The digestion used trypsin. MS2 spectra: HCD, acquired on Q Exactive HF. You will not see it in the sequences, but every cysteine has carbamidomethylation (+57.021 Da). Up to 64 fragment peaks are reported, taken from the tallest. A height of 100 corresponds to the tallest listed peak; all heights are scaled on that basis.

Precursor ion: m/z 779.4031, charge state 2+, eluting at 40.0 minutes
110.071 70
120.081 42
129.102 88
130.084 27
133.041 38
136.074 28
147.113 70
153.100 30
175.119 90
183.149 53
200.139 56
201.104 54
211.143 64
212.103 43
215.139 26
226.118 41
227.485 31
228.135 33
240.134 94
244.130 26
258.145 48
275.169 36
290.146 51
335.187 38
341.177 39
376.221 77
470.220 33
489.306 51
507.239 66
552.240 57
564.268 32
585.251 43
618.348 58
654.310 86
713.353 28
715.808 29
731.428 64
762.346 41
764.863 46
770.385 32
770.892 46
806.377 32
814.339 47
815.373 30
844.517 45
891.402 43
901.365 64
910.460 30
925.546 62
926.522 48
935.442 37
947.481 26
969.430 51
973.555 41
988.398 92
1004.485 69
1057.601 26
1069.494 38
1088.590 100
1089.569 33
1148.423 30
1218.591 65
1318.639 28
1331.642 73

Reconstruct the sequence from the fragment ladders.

The 2+ precursor at m/z 779.4031 corresponds to a neutral mass of 1556.792 Da.

y ions read from the C-terminal end; the starting point is water plus a proton (19.018):
y1 147.113: +128.095 = K
y2 275.169: +128.056 = Q
y3 376.221: +101.052 = T
y4 489.306: +113.085 = L/I
y5 618.348: +129.042 = E
y6 731.428: +113.080 = L/I
y7 844.517: +113.089 = L/I
y8 973.555: +129.038 = E
y9 1088.590: +115.035 = D
MH+ exceeds the last y ion by 469.21, corresponding to a stretch of undetermined residues

b ions: N-terminus first, starting mass one proton (1.007):
b ion 240.134: +239.127 = a stretch of undetermined residues
b ion 341.177: +101.043 = T
b ion 470.220: +129.043 = E
b ion 585.251: +115.031 = D
b ion 1069.494: +484.243 = a stretch of undetermined residues

So far the sequence reads <239.127>TEDELLELTQK, with masses in place of the unread parts. Any L could be I.

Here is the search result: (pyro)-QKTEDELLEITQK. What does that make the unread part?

- (pyro)-QK: calculated 239.127, observed 239.127
Calculated mass 1556.793 Da; observed 1556.792 Da.

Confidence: 0.99
Marked peaks:
147.113 → y1
275.169 → y2
376.221 → y3
489.306 → y4
618.348 → y5
731.428 → y6
844.517 → y7
973.555 → y8
1088.590 → y9
240.134 → b2
341.177 → b3
470.220 → b4
585.251 → b5
1069.494 → b9
129.102 → y1-H2O
130.084 → y1-NH3
258.145 → y2-NH3
770.385 → p-H2O++
770.892 → p-NH3++
Probable co-eluting peptide: LPMPNLKDELHHSGWNTCSSCFGDSTK/4 at m/z 780.35, with b2 211.143, y5 507.239, y6 654.310, y7 814.339, y8 901.365, y9 988.398